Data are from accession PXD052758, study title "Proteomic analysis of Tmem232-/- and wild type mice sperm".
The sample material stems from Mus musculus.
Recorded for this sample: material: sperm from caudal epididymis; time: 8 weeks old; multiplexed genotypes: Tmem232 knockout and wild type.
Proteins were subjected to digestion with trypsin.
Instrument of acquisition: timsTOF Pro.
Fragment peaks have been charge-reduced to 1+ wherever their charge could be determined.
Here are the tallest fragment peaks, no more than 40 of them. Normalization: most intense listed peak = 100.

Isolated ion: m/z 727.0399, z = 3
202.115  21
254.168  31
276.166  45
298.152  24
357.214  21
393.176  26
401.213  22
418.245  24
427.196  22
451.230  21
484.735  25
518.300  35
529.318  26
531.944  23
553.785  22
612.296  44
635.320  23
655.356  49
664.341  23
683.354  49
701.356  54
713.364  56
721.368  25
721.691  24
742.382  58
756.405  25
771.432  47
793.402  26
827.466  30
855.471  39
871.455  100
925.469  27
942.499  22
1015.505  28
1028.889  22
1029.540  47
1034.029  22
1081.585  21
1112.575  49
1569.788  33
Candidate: LYDIAHTPGVAADLSHIETR
ID confidence: good, 90%
PTMs: none | Chemical formula: C96H151N27O31 | Precursor error: -4.2 ppm | Explained intensity: 32% | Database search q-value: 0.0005 | Protein match: Malate dehydrogenase, mitochondrial (Mdh2, P08249) | Location: 55-74 | Observed mass: 2178.098 Da
Annotated peaks:
y2: 276.166
y4: 518.300
y5: 655.356
y6: 742.382
y7: 855.471
y10: 1112.575
y13^2: 683.354
b6: 713.364
y15-H2O^2: 793.402
precursor-NH3^3: 721.368